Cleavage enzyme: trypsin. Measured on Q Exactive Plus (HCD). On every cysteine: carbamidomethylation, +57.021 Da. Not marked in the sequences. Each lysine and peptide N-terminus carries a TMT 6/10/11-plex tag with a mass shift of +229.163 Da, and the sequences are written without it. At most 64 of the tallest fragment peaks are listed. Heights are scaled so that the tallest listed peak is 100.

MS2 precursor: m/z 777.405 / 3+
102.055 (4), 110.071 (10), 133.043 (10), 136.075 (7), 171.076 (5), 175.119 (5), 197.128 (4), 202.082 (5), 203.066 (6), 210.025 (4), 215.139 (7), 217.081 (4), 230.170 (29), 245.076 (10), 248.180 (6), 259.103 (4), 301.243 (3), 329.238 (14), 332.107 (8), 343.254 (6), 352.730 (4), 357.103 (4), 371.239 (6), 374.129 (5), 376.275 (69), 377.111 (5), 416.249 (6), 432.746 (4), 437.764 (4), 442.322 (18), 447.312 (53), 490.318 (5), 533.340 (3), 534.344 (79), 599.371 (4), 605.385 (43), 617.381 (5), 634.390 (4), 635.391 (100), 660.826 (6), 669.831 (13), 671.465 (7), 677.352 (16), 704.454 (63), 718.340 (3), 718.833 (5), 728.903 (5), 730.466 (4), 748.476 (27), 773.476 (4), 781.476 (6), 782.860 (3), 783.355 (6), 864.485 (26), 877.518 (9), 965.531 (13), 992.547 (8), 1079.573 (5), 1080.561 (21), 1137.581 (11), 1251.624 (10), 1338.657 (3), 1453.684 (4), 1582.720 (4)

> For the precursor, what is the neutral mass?
Result 2329.193 Da; calc: (m/z − 1.00728) × 3.

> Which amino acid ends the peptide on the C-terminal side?
Lysine [K].

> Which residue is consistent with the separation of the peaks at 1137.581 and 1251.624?
The separation is 114.043, consistent with asparagine (N) at residue mass 114.043.

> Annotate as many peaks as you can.
376.275 is y1 +K | 447.312 is y2 +A | 534.344 is y3 +S | 635.391 is y4 +T | 748.476 is y5 +L | 877.518 is y6 +E | 992.547 is y7 +D | 1079.573 is y8 +S | 329.238 is b1 +V | 442.322 is b2 +L | 605.385 is b3 +Y | 704.454 is b4 +V | 864.485 is b5 +C | 965.531 is b6 +T | 1080.561 is b7 +N(deam) | 1137.581 is b8 +G | 1251.624 is b9 +N | 1338.657 is b10 +S | 1453.684 is b11 +D | 1582.720 is b12 +E | 617.381 is y4-H2O | 730.466 is y5-H2O | 301.243 is a1 | 197.128 is int. LT-H2O | 202.082 is int. NS | 203.066 is int. SD | 215.139 is int. LT | 217.081 is int. TN(deam) | 245.076 is int. DE | 259.103 is int. GNS | 332.107 is int. SDE | 374.129 is int. N(deam)GNS | 377.111 is int. CTN(deam) | 102.055 is E immonium | 133.043 is C(cam) immonium | 136.075 is Y immonium | 230.170 is intact tag

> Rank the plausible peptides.
1. VLYVCTN(deam)GNSDELTSAK	secure, 99%

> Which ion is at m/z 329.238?
m/z 329.238 is assigned as b1, that is, the first residue (V), charge 1+.

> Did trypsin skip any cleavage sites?
No site was missed.

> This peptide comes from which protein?
Leucine-binding protein domain-containing protein (DQK91_05260, A0A6P1ZKE0), residues 146 to 162.